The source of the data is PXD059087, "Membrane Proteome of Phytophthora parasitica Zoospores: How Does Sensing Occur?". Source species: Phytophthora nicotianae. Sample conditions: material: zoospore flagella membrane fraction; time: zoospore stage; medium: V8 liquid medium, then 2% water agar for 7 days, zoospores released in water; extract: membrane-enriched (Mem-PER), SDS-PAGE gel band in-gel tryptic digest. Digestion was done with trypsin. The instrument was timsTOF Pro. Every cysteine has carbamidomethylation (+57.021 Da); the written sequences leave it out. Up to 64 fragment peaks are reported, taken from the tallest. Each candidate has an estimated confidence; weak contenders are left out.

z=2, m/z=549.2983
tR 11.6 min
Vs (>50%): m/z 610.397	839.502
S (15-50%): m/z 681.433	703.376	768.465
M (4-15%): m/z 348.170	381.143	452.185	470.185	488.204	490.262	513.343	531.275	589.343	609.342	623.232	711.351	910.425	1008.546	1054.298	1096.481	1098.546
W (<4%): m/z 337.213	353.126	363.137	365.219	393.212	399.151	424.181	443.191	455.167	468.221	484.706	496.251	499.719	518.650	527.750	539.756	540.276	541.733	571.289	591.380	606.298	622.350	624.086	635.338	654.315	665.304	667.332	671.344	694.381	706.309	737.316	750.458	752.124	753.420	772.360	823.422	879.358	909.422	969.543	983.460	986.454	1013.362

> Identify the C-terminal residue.
K, that is, lysine.

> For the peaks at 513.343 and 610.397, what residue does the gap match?
Subtraction gives 97.054, which matches the residue mass of proline (P) (97.053).

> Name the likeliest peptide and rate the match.
EEASAPPAVVK
ID confidence: high, 99%
Alternative assignments: none close

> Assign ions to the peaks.
365.219 [internal PPAV], 399.151 [b4-H2O], 488.204 [b5], 513.343 [y5], 610.397 [y6], 681.433 [y7], 750.458 [y8-H2O], 768.465 [y8], 839.502 [y9]

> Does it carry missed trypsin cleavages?
Missed sites: 0.